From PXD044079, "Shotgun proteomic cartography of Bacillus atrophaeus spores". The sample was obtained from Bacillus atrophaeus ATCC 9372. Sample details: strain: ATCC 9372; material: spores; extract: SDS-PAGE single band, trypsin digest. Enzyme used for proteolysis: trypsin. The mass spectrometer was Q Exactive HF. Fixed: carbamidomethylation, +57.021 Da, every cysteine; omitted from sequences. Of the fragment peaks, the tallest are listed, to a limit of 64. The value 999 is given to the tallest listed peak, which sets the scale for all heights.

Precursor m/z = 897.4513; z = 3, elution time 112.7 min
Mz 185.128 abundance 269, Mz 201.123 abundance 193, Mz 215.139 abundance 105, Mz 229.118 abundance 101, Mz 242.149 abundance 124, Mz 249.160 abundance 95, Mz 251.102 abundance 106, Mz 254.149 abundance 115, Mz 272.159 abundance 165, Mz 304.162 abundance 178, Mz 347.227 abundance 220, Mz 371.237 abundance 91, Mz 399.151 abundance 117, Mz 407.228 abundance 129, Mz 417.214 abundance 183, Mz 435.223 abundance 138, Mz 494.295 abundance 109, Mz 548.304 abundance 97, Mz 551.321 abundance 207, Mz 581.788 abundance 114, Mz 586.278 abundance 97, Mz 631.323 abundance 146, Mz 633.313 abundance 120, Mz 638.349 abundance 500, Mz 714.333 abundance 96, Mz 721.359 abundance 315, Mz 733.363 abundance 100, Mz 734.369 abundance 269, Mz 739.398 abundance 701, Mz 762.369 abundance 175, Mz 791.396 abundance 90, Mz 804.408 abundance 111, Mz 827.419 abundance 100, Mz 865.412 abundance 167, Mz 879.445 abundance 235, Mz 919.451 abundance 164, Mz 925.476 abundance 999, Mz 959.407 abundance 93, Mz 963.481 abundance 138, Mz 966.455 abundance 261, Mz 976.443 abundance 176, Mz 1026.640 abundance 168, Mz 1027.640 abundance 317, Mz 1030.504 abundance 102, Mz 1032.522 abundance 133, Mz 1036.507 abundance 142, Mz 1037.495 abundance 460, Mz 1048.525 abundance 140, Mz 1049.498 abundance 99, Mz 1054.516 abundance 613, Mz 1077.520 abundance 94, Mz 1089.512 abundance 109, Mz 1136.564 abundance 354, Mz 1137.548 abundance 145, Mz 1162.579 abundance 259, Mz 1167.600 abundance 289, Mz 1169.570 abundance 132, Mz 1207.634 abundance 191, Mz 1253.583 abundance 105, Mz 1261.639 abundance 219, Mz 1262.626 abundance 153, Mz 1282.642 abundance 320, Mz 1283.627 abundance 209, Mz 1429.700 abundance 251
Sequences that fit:
  LASYIQDKENVFDLEWTSGFTVK, probability 99%
Precursor mass error: +1.7 ppm | Matched intensity: 60% | Cleavages seen: 17 of 22 | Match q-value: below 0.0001 | Residues whose order the peaks leave open: L1-A2, Q6-D7, K8-E9, T21-K23
Assigned peaks:
Mz 185.128 abundance 269 id b2, Mz 201.123 abundance 193 id internal-TV, Mz 215.139 abundance 105 id unassigned, Mz 229.118 abundance 101 id internal-DL, Mz 242.149 abundance 124 id internal-IQ, Mz 249.160 abundance 95 id unassigned, Mz 251.102 abundance 106 id internal-SY, Mz 254.149 abundance 115 id b3-H2O, Mz 272.159 abundance 165 id b3, Mz 304.162 abundance 178 id unassigned, Mz 347.227 abundance 220 id y3, Mz 371.237 abundance 91 id unassigned, Mz 399.151 abundance 117 id unassigned, Mz 407.228 abundance 129 id a4, Mz 417.214 abundance 183 id b4-H2O, Mz 435.223 abundance 138 id b4, Mz 494.295 abundance 109 id y4, Mz 548.304 abundance 97 id b5, Mz 551.321 abundance 207 id y5, Mz 581.788 abundance 114 id b10++, Mz 586.278 abundance 97 id unassigned, Mz 631.323 abundance 146 id b11++, Mz 633.313 abundance 120 id y11-NH3++, Mz 638.349 abundance 500 id y6, Mz 714.333 abundance 96 id unassigned, Mz 721.359 abundance 315 id unassigned, Mz 733.363 abundance 100 id unassigned, Mz 734.369 abundance 269 id unassigned, Mz 739.398 abundance 701 id y7, Mz 762.369 abundance 175 id b13++, Mz 791.396 abundance 90 id b7, Mz 804.408 abundance 111 id unassigned, Mz 827.419 abundance 100 id unassigned, Mz 865.412 abundance 167 id unassigned, Mz 879.445 abundance 235 id unassigned, Mz 919.451 abundance 164 id unassigned, Mz 925.476 abundance 999 id y8, Mz 959.407 abundance 93 id unassigned, Mz 963.481 abundance 138 id unassigned, Mz 966.455 abundance 261 id unassigned, Mz 976.443 abundance 176 id unassigned, Mz 1026.640 abundance 168 id unassigned, Mz 1027.640 abundance 317 id unassigned, Mz 1030.504 abundance 102 id b9-H2O, Mz 1032.522 abundance 133 id unassigned, Mz 1036.507 abundance 142 id y9-H2O, Mz 1037.495 abundance 460 id y9-NH3, Mz 1048.525 abundance 140 id b9, Mz 1049.498 abundance 99 id unassigned, Mz 1054.516 abundance 613 id y9, Mz 1077.520 abundance 94 id unassigned, Mz 1089.512 abundance 109 id unassigned, Mz 1136.564 abundance 354 id unassigned, Mz 1137.548 abundance 145 id unassigned, Mz 1162.579 abundance 259 id b10, Mz 1167.600 abundance 289 id y10, Mz 1169.570 abundance 132 id unassigned, Mz 1207.634 abundance 191 id unassigned, Mz 1253.583 abundance 105 id unassigned, Mz 1261.639 abundance 219 id b11, Mz 1262.626 abundance 153 id unassigned, Mz 1282.642 abundance 320 id y11, Mz 1283.627 abundance 209 id unassigned, Mz 1429.700 abundance 251 id y12